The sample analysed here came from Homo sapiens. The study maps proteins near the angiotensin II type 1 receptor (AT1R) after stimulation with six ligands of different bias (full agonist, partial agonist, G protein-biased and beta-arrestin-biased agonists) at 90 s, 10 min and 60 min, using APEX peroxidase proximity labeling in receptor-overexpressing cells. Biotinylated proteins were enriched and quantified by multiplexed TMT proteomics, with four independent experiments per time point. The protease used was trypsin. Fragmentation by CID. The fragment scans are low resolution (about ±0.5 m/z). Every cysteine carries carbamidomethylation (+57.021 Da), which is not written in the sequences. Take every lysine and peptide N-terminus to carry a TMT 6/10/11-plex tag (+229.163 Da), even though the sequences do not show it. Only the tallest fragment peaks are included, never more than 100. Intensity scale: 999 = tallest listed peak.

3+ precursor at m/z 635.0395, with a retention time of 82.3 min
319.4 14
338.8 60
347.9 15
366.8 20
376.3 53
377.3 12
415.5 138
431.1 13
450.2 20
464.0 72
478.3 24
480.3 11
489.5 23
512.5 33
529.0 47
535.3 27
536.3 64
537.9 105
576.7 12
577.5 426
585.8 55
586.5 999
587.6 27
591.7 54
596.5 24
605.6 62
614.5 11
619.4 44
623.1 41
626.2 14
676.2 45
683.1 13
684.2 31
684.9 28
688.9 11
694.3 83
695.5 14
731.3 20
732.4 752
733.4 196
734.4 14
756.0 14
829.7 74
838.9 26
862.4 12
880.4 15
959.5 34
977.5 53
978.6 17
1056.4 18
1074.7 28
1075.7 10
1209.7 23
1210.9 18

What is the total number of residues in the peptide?
Residue count: 12.

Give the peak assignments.
- y8++, 586.5
- b4, 732.4
- y8-H2O++, 577.5
- b4 isotope, 733.4
- b5++, 415.5
- y7++, 537.9
- y4, 694.3
- b5, 829.7
- b6++, 464.0
- y2, 536.3
- b8++, 605.6
- y6, 977.5
- y1, 376.3
- y6-H2O, 959.5
- b7++, 512.5
- y7, 1074.7
- b8-H2O++, 596.5
- b8, 1209.7
- y6++, 489.5
- b8 isotope, 1210.9
- y6 isotope, 978.6
- y4 isotope, 695.5
- y1 isotope, 377.3
- y7 isotope, 1075.7

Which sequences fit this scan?
- LIYLPPPWGTCK - 0.99

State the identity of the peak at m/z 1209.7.
The peak at m/z 1209.7 comes from b8, that is, the first 8 residues (LIYLPPPW), charge 1+.

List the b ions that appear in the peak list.
b4, b5, b6, b7 and b8.

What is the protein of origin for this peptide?
Acid-sensing ion channel 1 (ASIC1, P78348), residues 280 to 291.

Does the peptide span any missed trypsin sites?
None.